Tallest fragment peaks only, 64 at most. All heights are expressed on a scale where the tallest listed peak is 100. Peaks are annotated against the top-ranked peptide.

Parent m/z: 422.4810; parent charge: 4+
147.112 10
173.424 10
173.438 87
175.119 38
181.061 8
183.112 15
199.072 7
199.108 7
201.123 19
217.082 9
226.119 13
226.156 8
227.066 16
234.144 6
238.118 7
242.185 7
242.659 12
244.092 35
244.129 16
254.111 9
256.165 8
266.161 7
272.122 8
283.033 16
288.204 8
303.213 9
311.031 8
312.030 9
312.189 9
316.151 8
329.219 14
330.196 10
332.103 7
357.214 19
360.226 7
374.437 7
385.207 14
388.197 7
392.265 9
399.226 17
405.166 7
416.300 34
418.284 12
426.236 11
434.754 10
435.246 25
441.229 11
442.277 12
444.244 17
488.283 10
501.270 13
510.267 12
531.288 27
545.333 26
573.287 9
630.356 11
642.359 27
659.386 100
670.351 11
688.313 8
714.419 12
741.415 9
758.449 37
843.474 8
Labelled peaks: y1+ +K at 147.112, y2+ +R at 303.213, y3+ +L at 416.300, y4+ +E at 545.333, y5+ +N at 659.386, y5++ at 330.196, y6+ +V at 758.449, y8++ +DQ at 501.270, y11+++ +LSE at 444.244, b2+ +IK at 242.185, b3+ +D at 357.214, y5-NH3+ at 642.359, y6-NH3+ at 741.415, y7-H2O++ at 434.754, y7-NH3++ at 435.246, a3+ at 329.219, int DLS at 316.151
Sequences that fit: {"IKDLSEDQVNELRK": "98%"}
PTMs: none
Formula: C71H123N21O26
Monoisotopic mass: 1685.8948 Da
Error: +0.0 ppm
Protein match: Small ribosomal subunit protein uS13 (rpsM, Q18CI0)
Taxon: Clostridioides difficile

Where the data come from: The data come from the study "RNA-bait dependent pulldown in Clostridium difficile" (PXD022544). Material from Clostridioides difficile 630 was analysed. RNA-binding proteins of Clostridium difficile strain 630 were captured from cell lysate with biotinylated bait RNAs on streptavidin beads and identified by mass spectrometry. Experimental condition: strain: 630; material: cell lysate; extract: RNA-bait pull-down eluate (streptavidin beads). Protein cleavage by trypsin. Spectra were recorded on Orbitrap Fusion using HCD fragmentation.